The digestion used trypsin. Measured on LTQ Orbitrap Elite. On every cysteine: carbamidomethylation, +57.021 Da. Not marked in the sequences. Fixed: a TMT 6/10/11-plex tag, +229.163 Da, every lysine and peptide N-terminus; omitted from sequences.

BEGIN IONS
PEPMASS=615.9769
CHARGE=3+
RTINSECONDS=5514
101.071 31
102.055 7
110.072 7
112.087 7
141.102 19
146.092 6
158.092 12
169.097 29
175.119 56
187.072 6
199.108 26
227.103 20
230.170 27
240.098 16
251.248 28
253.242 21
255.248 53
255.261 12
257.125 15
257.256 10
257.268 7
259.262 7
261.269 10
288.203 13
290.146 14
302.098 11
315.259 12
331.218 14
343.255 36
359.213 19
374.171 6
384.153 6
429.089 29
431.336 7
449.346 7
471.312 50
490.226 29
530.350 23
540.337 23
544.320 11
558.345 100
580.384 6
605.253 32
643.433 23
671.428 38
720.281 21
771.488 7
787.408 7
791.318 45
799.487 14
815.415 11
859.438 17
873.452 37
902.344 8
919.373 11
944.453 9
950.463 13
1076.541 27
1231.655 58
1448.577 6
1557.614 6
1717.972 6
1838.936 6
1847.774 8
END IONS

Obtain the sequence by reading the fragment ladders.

Precursor m/z 615.9769, charge 3+, neutral mass 1844.909 Da.

With water plus a proton (19.018) as the starting point, the y ladder from the C-terminus reads:
y1 175.119: +156.101 = R
y2 290.146: +115.027 = D
y4 490.226: +200.080 = a gap consistent with A + E
y5 605.253: +115.027 = D
y6 720.281: +115.028 = D
y7 791.318: +71.037 = A
y8 919.373: +128.055 = Q
Whole peptide (MH+) minus the last y ion: 926.54 = unidentified residues

Beginning at a proton (1.007), read the b ions from the N-terminus:
b1 343.255: +342.248 = L/I with the terminal +229.16
b2 471.312: +128.057 = Q
b3 558.345: +87.033 = S
b4 671.428: +113.083 = L/I
b5 799.487: +128.059 = Q

b 799.487 plus y 919.373 differs from the neutral mass plus two protons by 128.06 = Q

What the steps support is LQSLQQQADD<gap 200.080>DR; they leave the rest open. I and L are not distinguished.

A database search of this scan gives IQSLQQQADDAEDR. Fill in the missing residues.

- AE: calculated 200.080, observed 200.080
Whole peptide: calculated 1844.907 Da, measured 1844.909.

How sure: 0.99
Explained peaks: b_3 (558.345) | y_1 (175.119) | b_2 (471.312) | y_7 (791.318) | b_4 (671.428) | b_1 (343.255) | y_5 (605.253) | imm(Q) (101.071) | y_4 (490.226) | intact tag (230.170) | a_3 (530.350) | a_4 (643.433) | b_3-H2O (540.337) | y_6 (720.281) | int QQ (257.125) | b_5 (799.487) | y_2 (290.146) | a_1 (315.259) | y_1-NH3 (158.092) | int ADD (302.098) | y_8 (919.373) | y_8-NH3 (902.344) | imm(R-NH3) (112.087) | a_5 (771.488) | imm(E) (102.055) | int AD (187.072)